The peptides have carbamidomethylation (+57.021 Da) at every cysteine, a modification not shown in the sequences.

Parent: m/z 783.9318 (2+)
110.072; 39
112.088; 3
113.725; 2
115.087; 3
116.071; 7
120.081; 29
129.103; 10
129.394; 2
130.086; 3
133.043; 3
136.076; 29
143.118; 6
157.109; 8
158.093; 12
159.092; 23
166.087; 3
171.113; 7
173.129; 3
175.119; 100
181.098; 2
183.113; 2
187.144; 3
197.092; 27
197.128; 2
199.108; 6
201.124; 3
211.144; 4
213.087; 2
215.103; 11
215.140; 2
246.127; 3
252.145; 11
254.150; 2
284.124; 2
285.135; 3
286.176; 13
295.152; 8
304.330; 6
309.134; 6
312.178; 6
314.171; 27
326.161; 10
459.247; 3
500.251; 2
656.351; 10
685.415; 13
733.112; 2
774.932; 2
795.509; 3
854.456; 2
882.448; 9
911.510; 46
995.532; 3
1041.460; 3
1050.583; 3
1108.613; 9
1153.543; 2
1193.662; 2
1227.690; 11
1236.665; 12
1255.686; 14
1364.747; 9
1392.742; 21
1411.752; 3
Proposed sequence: (ac)-TAVWRPELLFHR 99%
Monoisotopic mass: 1565.8467 Da | Mass error: +1.5 ppm | Matched intensity: 78% | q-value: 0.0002 | Measured neutral mass: 1565.849 Da
Labelled peaks:
175.119	y1
911.510	y7
110.072	Imm-H
120.081	Imm-F
314.171	b3
197.092	b2-H2O
159.092	Imm-W
1392.742	b11
1255.686	b10
685.415	y5
286.176	a3
158.093	y1-NH3
1236.665	y9-NH3
1227.690	a10
215.103	b2
656.351	b5
882.448	b7
1364.747	a11
1108.613	b9
295.152	y2-NH3
157.109	y1-H2O
171.113	AV internal
116.071	a1
312.178	y2
143.118	AV-CO internal
1050.583	y8-NH3
285.135	FH internal
112.088	Imm-R-NH3
995.532	b8
459.247	y3
774.932	precursor-H2O++
854.456	a7
500.251	b4

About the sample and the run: Digestion was done with trypsin. The instrument used was Q Exactive.